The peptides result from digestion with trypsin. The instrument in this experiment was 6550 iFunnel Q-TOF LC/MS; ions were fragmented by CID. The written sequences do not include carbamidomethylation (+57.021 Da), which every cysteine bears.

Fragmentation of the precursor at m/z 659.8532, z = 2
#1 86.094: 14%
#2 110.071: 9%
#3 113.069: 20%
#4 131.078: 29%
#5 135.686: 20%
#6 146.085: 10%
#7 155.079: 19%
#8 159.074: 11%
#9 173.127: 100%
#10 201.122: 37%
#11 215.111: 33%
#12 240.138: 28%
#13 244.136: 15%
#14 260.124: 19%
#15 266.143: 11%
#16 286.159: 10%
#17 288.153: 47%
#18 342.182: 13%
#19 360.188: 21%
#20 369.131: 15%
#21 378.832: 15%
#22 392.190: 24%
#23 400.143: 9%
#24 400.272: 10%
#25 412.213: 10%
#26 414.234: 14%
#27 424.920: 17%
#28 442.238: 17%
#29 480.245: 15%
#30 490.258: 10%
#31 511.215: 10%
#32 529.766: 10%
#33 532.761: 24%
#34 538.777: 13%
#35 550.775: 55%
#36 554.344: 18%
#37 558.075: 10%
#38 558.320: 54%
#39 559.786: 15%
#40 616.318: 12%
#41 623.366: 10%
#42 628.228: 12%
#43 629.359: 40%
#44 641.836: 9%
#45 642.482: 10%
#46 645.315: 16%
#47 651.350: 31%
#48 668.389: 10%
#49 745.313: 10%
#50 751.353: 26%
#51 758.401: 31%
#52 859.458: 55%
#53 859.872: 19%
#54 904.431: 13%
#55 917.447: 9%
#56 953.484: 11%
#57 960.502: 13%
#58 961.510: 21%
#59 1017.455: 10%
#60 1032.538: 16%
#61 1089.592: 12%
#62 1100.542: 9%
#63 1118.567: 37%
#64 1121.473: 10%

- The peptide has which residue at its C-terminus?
  Residue: lysine (K).

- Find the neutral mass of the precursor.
  That works out to 1317.692 Da: (m/z − 1.00728) × 2.

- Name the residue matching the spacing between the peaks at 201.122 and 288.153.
  The peaks are 87.031 apart, matching serine (S) with residue mass 87.032.

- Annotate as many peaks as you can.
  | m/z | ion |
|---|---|
| 558.320 | y6+ |
| 629.359 | y7+ +A |
| 758.401 | y8+ +E |
| 859.458 | y9+ +T |
| 960.502 | y10+ +T |
| 1118.567 | y12+ +SA |
| 559.786 | y12++ |
| 616.318 | y13++ +I |
| 201.122 | b2+ +SI |
| 288.153 | b3+ +S |
| 1100.542 | y12-H2O+ |
| 550.775 | y12-H2O++ |
| 442.238 | b5-H2O+ |
| 953.484 | b10-H2O+ |
| 173.127 | a2+ |
| 159.074 | SA internal |
| 260.124 | SAT internal |
| 86.094 | imm. L/I |

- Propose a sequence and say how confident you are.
    SISATTEAPLSGGK, 90%